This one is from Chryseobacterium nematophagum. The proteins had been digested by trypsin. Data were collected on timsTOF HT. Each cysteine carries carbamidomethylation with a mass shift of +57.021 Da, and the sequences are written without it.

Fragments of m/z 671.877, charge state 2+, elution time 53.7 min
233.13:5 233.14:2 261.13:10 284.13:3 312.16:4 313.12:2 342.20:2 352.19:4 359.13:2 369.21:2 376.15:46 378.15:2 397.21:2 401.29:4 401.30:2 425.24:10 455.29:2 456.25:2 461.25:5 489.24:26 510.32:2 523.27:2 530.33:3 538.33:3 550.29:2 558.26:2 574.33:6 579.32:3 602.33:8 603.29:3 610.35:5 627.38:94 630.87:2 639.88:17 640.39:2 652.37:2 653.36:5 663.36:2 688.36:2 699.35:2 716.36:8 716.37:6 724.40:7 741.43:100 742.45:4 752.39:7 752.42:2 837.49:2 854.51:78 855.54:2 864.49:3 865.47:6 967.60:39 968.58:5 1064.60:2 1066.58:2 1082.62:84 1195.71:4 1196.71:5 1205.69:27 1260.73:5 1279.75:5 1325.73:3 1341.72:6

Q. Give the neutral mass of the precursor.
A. Mass (neutral) 1341.739 Da, computed as (m/z − 1.00728) × 2.

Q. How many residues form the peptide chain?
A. Length: 11 residues.

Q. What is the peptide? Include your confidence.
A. M(+15.99)IDLLNPEILR
Conf.: 0.99

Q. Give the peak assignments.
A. a2 233.13, b2 261.13, b3-CH4SO 312.16, b3 376.15, y3 401.29, b4-CH4SO 425.24, IDLL internal 455.29, DLLN internal 456.25, a4 461.25, b4 489.24, y4 530.33, b5-CH4SO 538.33, a5 574.33, b5 602.33, y5-NH3 610.35, y5 627.38, precursor-CH4SO++ 639.88, b6-CH4SO 652.37, precursor-NH3++ 663.36, b6 716.36, y6-NH3 724.40, y6 741.43, y7-NH3 837.49, y7 854.51, y8 967.60, y9-H2O 1064.60, y9 1082.62, y10 1195.71, y10 iso1 1196.71

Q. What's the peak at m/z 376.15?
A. m/z 376.15 corresponds to b3, i.e. the first 3 residues (MID), charge 1+.

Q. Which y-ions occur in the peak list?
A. y3, y4, y5, y6, y7, y8, y9 and y10.

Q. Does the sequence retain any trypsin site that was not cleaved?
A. None were missed.

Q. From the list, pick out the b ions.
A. b2, b3, b4, b5 and b6.